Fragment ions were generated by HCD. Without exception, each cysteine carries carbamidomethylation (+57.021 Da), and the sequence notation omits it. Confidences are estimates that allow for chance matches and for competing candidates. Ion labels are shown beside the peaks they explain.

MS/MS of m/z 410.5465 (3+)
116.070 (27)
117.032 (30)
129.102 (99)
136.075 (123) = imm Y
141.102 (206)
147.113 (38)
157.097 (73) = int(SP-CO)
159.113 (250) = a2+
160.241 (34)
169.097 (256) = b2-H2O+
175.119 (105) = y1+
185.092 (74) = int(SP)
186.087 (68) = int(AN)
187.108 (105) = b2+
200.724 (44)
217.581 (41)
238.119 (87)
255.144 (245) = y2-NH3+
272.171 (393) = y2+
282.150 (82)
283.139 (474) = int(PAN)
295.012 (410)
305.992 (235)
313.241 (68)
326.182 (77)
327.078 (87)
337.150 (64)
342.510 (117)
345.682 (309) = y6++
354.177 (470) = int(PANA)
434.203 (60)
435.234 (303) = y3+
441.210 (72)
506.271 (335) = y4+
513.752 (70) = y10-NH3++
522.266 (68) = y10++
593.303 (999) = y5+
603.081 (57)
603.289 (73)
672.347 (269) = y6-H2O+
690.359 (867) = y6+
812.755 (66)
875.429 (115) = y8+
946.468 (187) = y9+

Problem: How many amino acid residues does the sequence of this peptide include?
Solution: 12 amino acid residues.

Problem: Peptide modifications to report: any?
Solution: No modifications to list.

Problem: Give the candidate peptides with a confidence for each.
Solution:
1. VSPANAPSAYPR	99%